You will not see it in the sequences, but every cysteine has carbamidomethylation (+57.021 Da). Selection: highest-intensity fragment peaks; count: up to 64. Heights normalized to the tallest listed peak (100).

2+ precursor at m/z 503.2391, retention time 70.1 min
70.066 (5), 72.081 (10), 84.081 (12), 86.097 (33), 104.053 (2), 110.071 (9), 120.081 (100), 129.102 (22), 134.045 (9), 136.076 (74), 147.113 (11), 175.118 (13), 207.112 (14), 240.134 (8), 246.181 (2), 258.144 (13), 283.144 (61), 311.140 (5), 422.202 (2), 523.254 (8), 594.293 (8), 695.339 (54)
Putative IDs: {"FYTATSGMK": 0.99}
Modifications: none | Formula: C45H68N10O14S | Mass error: -0.1 ppm | Backbone bonds with an ion: 5 of 8
Marked peaks: y1 147.113; y4 422.202; y5 523.254; y6 594.293; y7 695.339; b2 311.140; y1-H2O 129.102; a2 283.144; Imm-K-NH3 84.081; Imm-M 104.053; Imm-F 120.081; Imm-Y 136.076

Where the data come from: Organism(s): Pseudomonas putida KT2440. Recorded for this sample: strain: PaW85 (KT2440 isogenic); material: whole cells; genotype: truA deletion; medium: M9 glucose + casamino acids; time: mid-log phase. Digested with trypsin. Analysis was carried out on LTQ Orbitrap XL.